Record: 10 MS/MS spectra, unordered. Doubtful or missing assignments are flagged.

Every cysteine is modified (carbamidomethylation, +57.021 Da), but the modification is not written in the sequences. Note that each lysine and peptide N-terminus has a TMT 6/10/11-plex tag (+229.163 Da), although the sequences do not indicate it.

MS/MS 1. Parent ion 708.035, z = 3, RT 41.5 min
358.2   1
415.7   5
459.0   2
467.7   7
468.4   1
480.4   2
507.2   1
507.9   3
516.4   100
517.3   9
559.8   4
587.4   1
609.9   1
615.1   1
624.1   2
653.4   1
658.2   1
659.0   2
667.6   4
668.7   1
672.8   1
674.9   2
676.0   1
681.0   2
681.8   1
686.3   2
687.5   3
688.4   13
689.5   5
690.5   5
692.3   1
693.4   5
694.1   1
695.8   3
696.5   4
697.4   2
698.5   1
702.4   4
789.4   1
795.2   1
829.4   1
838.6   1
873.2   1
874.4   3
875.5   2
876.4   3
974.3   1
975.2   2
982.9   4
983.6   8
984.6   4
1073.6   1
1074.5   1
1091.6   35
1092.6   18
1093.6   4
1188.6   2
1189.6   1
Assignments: {"y7": 688.4, "y9 +ST": 876.4, "y11 +SQ": 1091.6, "b4(2+)": 459.0, "b5(2+) +N[Deamidated]": 516.4, "b7(2+) +SQ": 624.1, "b8(2+) +S": 667.6, "a2": 687.5, "y7 isotope": 689.5, "y11 isotope": 1092.6}
Peptide: KQNSN[Deamidated]SQSTPGSSGQR, more likely than not or KQN[Deamidated]SNSQSTPGSSGQR, less likely
Measured neutral mass: 2121.083 Da

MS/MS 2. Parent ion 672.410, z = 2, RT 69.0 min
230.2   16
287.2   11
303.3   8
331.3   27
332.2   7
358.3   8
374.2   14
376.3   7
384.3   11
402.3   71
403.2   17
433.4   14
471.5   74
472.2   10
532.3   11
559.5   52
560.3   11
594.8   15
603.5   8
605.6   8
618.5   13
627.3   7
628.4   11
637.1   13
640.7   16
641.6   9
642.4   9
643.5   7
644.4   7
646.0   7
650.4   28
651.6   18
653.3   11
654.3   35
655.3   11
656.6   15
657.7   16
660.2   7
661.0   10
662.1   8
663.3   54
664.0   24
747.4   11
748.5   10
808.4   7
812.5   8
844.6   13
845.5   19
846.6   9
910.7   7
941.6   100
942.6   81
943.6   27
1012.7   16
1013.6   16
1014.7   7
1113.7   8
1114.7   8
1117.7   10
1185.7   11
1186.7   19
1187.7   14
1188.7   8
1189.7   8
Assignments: {"y1 +K": 376.3, "y2 +G": 433.4, "y3 +V": 532.3, "y4 +A": 603.5, "y6 +GS": 747.4, "y7 +P": 844.6, "y8 +P": 941.6, "y8(2+)": 471.5, "y9 +A": 1012.7, "b1 +T": 331.3, "b2 +A": 402.3, "b5 +PPG": 653.3, "b8 +SAV": 910.7, "y1-H2O": 358.3, "b2-H2O": 384.3, "a1": 303.3, "a2 or y6(2+)": 374.2, "precursor-H2O(2+)": 663.3, "b2 isotope": 403.2}
Peptide: TAPPGSAVGK isolated at M+1, almost certain
Intensity explained: 42% | Backbone bonds with an ion: 9 of 9 | Measured neutral mass: 1342.805 Da (M+1 peak)

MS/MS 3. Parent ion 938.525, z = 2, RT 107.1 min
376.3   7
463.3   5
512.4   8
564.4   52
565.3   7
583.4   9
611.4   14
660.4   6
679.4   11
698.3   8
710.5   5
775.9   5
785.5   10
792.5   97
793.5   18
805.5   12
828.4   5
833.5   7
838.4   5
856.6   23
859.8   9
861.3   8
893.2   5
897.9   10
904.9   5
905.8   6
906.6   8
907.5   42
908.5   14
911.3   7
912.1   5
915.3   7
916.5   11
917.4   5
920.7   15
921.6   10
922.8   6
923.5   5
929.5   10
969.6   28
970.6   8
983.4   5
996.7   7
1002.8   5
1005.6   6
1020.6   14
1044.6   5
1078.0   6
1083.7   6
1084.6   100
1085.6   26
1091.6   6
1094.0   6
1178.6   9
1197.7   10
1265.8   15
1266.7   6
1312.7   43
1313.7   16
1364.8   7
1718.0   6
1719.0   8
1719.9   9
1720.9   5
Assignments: {"y1 +K": 376.3, "y2 +S": 463.3, "y3 +T": 564.4, "y4 +D": 679.4, "y5 +L": 792.5, "y6 +N[Deamidated]": 907.5, "y7 +L": 1020.6, "y8 +A": 1091.6, "y9 +S": 1178.6, "y10 +S": 1265.8, "y11 +V": 1364.8, "b3 +GPQ": 512.4, "b4 +V": 611.4, "b5 +S": 698.3, "b6 +S": 785.5, "b7 +A": 856.6, "b8 +L": 969.6, "b9 +N[Deamidated]": 1084.6, "b10 +L": 1197.7, "b11 +D": 1312.7, "b7-H2O": 838.4, "a4": 583.4, "a7": 828.4, "precursor-H2O(2+)": 929.5, "y3 isotope": 565.3, "y5 isotope": 793.5, "y6 isotope": 908.5, "b8 isotope": 970.6, "b9 isotope": 1085.6, "y10 isotope": 1266.7, "b11 isotope": 1313.7}
Peptide: GPQVSSALN[Deamidated]LDTSK, almost certain
Intensity explained: 73% | Backbone bonds with an ion: 11 of 13 | Measured neutral mass: 1875.035 Da

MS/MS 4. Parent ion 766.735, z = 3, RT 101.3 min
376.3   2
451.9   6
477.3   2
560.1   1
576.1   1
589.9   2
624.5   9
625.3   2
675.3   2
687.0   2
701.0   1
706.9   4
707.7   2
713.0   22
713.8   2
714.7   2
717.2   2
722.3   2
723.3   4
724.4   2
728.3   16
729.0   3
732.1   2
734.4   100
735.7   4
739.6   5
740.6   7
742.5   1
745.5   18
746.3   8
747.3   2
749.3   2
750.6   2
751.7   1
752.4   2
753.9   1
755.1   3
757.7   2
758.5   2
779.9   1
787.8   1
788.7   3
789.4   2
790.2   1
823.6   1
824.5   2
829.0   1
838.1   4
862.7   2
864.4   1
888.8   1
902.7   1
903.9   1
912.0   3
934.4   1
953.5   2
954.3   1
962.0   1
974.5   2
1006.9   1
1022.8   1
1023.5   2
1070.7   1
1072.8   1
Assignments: {"y1 +K": 376.3, "y3 +FT": 624.5, "y4 +V": 723.3, "y6 +TE": 953.5, "b4(2+)": 451.9, "b10(2+)": 838.1, "b9-H3PO4(2+)": 739.6, "b10-H3PO4(2+)": 789.4, "precursor-H3PO4(3+)": 734.4, "y4 isotope": 724.4, "y6 isotope": 954.3}
Peptide: KTVDM[Oxidation]ES[Phospho]TEVFTK, highly likely or KTVDM[Oxidation]EST[Phospho]EVFTK, less likely
Intensity explained: 47% | Backbone bonds with an ion: 5 of 12 | Measured neutral mass: 2297.183 Da

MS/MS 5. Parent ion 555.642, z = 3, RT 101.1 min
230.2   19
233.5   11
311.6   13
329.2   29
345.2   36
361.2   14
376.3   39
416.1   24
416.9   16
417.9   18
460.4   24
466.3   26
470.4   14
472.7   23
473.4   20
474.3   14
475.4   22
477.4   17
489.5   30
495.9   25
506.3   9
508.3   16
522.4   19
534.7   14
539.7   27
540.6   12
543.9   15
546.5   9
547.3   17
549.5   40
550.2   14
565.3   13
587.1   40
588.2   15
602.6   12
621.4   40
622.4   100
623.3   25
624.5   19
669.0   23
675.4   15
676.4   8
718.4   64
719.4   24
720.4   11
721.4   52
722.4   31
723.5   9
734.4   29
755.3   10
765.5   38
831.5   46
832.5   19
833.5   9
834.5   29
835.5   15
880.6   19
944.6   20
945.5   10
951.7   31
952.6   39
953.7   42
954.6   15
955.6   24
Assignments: {"y3 +GPR": 329.2, "y4 +H": 466.3, "y5 +V": 565.3, "y6 +G": 622.4, "y7 +V": 721.4, "y7(2+)": 361.2, "y8 +L": 834.5, "y8(2+)": 417.9, "b5": 718.4, "b6 +L": 831.5, "b7 +L": 944.6, "b8(2+) +V": 522.4, "b11(2+) +GVH": 669.0, "y6 isotope": 623.3, "b5 isotope": 719.4, "y7 isotope": 722.4, "b6 isotope": 832.5, "y8 isotope": 835.5, "b7 isotope": 945.5}
Peptide: AGN[Deamidated]NMLLVGVHGPR, more likely than not or AGNN[Deamidated]MLLVGVHGPR, less likely
Measured neutral mass: 1663.904 Da

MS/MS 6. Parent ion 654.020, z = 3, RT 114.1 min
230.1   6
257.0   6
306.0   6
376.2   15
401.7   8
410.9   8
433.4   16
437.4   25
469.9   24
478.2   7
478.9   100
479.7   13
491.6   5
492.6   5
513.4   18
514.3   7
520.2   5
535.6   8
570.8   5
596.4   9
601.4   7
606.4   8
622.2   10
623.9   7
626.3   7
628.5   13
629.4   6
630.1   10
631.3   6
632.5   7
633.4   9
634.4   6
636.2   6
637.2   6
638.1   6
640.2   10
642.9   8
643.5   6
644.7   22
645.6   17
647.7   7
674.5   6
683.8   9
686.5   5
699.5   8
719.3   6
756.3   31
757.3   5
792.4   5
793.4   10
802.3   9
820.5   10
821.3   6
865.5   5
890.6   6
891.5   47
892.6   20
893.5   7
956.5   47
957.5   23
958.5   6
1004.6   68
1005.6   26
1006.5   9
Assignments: {"y1 +K": 376.2, "y2 +H": 513.4, "y3 +N[Deamidated]": 628.5, "y4 +A": 699.5, "y6 +PC": 956.5, "y6(2+)": 478.9, "y7(2+) +I": 535.6, "y8(2+) +A": 570.8, "b3 +NFD": 606.4, "b4 +L": 719.3, "b5 +T": 820.5, "b5(2+)": 410.9, "b6 +A": 891.5, "b7 +I": 1004.6, "b6-H2O(2+)": 437.4, "y2 isotope": 514.3, "y3 isotope": 629.4, "b5 isotope": 821.3, "b6 isotope": 892.6, "y6 isotope": 957.5, "b7 isotope": 1005.6}
Peptide: NFDLTAIPCAN[Deamidated]HK, almost certain
Intensity explained: 55% | Backbone bonds with an ion: 9 of 12 | Measured neutral mass: 1959.038 Da

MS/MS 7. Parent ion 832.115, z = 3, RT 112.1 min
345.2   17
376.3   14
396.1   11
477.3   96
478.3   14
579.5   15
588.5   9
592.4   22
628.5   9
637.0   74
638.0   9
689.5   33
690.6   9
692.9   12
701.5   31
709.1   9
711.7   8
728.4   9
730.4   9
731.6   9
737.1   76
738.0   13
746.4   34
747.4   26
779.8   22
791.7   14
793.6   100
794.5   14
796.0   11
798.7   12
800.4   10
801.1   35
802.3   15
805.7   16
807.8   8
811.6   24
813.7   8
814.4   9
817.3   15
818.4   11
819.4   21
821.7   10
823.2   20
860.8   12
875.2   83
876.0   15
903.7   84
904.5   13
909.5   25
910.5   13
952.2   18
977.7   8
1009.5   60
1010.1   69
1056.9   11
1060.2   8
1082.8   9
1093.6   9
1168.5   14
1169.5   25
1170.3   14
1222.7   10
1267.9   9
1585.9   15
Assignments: {"y1 +K": 376.3, "y2 +T": 477.3, "y3 +N[Deamidated]": 592.4, "y4 +P": 689.5, "y4(2+)": 345.2, "y5 +G": 746.4, "y6 +Y": 909.5, "y8 +AI": 1093.6, "y9 +E": 1222.7, "y17(2+)": 1082.8, "b8(2+)": 579.5, "b9(2+) +D": 637.0, "b10(2+) +E": 701.5, "b11(2+) +A": 737.1, "b12 +I": 1585.9, "b12(2+)": 793.6, "b13(2+) +Y": 875.2, "b14(2+) +G": 903.7, "b15(2+) +P": 952.2, "b17(2+) +N[Deamidated]T": 1060.2, "b4-NH3": 730.4, "b16(2+) or y16(2+)": 1009.5, "y4 isotope": 690.6, "y6 isotope": 910.5}
Peptide: TFLRPSPEDEAIYGPN[Deamidated]TK, almost certain
Intensity explained: 59% | Backbone bonds with an ion: 11 of 17 | Measured neutral mass: 2493.323 Da

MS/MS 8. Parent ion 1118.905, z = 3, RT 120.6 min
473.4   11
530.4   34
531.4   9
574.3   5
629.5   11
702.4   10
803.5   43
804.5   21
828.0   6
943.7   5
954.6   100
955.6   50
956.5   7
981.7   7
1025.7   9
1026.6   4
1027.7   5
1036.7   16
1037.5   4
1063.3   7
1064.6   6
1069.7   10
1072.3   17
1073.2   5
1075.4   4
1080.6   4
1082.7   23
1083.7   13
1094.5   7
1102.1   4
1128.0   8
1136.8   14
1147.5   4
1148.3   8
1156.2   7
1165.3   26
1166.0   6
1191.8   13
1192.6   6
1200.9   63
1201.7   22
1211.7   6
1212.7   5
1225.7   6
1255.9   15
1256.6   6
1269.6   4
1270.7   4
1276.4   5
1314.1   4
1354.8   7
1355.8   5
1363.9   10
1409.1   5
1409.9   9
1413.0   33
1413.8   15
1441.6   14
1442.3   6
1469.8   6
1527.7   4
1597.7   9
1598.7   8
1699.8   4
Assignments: {"y2 +PK": 473.4, "y3 +G": 530.4, "y4 +V": 629.5, "y7 +PEV": 954.6, "y8 +A": 1025.7, "y9 +G": 1082.7, "y10 +E": 1211.7, "y23(2+)": 1276.4, "b4": 574.3, "b5 +Q": 702.4, "b6 +T": 803.5, "b10": 1225.7, "b11 +E": 1354.8, "b16(2+)": 943.7, "b18(2+) +DA": 1036.7, "b19(2+) +A": 1072.3, "b20(2+) +E": 1136.8, "b21(2+) +G": 1165.3, "b22(2+) +A": 1200.9, "b26(2+)": 1413.0, "b27(2+) +G": 1441.6, "b9-H2O": 1094.5, "b18-H2O(2+)": 1027.7, "b21-H2O(2+)": 1156.2, "b22-H2O(2+)": 1191.8, "y3 isotope": 531.4, "b6 isotope": 804.5, "y7 isotope": 955.6, "y8 isotope": 1026.6, "y9 isotope": 1083.7, "y10 isotope": 1212.7, "b11 isotope": 1355.8}
Peptide: TGSVQTPPDLESSEEVDAAEGAPEVVGPK isolated at M+1, highly likely
Intensity explained: 72% | Backbone bonds with an ion: 14 of 28 | Measured neutral mass: 3353.693 Da (M+1 peak)

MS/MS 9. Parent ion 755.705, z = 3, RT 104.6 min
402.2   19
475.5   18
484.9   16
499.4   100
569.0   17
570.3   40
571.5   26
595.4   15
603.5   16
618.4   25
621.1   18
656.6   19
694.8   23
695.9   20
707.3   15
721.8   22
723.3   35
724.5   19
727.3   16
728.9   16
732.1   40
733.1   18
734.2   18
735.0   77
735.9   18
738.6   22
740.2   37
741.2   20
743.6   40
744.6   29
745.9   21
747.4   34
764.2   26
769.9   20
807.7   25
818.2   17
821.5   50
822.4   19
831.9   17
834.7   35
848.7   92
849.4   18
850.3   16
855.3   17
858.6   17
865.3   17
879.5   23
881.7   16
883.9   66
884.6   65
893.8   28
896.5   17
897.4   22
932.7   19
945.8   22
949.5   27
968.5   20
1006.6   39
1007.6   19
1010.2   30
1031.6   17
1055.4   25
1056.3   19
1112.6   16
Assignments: {"y5": 499.4, "y6 +A": 570.3, "y7 +H": 707.3, "y9 +GG": 821.5, "y11 +GA": 949.5, "y11(2+)": 475.5, "y12 +G": 1006.6, "y14(2+) +SF": 621.1, "b7": 897.4, "b8 +A": 968.5, "b10 +GS": 1112.6, "b14(2+)": 723.3, "b17(2+) +GGH": 848.7, "b18(2+) +A": 883.9, "y8-NH3": 747.4, "b2 or y4": 402.2, "y21(2+) or b19(2+)": 932.7, "y9 isotope": 822.4, "y12 isotope": 1007.6}
Peptide: GN[Deamidated]FGGSFAGSFGGAGGHAPGVAR, highly likely
Intensity explained: 38% | Backbone bonds with an ion: 10 of 22 | Measured neutral mass: 2264.093 Da

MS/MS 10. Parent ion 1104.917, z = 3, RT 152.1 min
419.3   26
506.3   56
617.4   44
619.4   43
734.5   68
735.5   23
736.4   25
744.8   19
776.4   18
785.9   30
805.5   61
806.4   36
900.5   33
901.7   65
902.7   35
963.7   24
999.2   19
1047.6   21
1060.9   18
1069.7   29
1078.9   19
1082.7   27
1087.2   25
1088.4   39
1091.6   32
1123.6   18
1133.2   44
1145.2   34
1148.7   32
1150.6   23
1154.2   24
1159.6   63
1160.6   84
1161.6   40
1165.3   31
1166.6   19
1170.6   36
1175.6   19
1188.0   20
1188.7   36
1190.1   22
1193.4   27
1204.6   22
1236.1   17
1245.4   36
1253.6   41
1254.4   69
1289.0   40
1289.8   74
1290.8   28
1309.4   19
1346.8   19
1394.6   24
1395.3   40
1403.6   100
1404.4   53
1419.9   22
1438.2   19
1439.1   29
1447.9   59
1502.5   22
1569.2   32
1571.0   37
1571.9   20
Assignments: {"y3 +MLR": 419.3, "y4 +S": 506.3, "y5 +I": 619.4, "y6 +D": 734.5, "y7 +A": 805.5, "y9 +EL": 1047.6, "y10 +T": 1148.7, "b4": 617.4, "b7 +PSV": 900.5, "b9 +CV": 1159.6, "b21(2+)": 1253.6, "b22(2+) +A": 1289.0, "b15-H2O(2+)": 901.7, "y6 isotope": 735.5, "y7 isotope": 806.4}
Peptide: VNSSPSVCVPSLISYLTQTELADISMLR isolated at M+3, highly likely
Intensity explained: 29% | Backbone bonds with an ion: 10 of 27 | Measured neutral mass: 3311.729 Da (M+3 peak)

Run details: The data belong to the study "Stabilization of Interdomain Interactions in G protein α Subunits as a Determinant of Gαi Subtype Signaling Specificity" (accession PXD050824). In terms of species, the sample is from Homo sapiens. Digestion of the proteins employed trypsin. Mass spectrometer: Orbitrap Fusion. Fragmentation method: CID. Fragment tolerance: 0.5 m/z.